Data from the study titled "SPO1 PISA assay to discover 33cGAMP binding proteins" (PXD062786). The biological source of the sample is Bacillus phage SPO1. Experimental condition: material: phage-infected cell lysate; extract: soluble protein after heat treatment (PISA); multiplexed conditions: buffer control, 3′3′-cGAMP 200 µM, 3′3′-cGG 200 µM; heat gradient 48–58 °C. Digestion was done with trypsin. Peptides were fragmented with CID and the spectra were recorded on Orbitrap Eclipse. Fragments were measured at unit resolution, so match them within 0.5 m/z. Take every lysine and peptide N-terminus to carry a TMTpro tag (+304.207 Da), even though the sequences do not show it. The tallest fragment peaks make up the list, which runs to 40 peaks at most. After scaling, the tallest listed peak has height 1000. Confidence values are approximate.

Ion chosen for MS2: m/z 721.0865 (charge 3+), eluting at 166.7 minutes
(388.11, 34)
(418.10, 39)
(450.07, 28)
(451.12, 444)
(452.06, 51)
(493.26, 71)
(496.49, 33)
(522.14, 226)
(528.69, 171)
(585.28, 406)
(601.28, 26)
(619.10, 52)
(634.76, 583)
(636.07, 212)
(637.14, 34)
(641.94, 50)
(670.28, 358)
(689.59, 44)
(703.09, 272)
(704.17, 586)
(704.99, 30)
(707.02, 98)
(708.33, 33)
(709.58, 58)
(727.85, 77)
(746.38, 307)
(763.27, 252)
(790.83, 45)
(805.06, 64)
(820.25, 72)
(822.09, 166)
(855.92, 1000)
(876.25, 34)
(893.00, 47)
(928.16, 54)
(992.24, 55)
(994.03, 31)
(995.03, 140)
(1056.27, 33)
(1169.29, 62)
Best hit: IEGGGPIGAIVADANAK (0.99)
Elemental formula: C83[13C]14H163N21[15N]4O29
Theoretical neutral mass: 2160.2400 Da
Precursor mass error: -1.1 ppm
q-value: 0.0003
Observed mass: 2160.238 Da
Fragment assignments: b16++ 855.92; b11++ 634.76; y1 451.12; b10++ 585.28; b12++ 670.28; b14++ 763.27; y2 522.14; y3 636.07; b9++ 528.69; y5 822.09; y4 707.02; b13++ 727.85; b15++ 820.25; b8++ 493.26; y5-NH3 805.06; b10 1169.29; y7 992.24; b7 928.16; y3-NH3 619.10; y1 M+1 452.06; b1 418.10; y6-NH3 876.25; y3 M+1 637.14; b9 1056.27; y7++ 496.49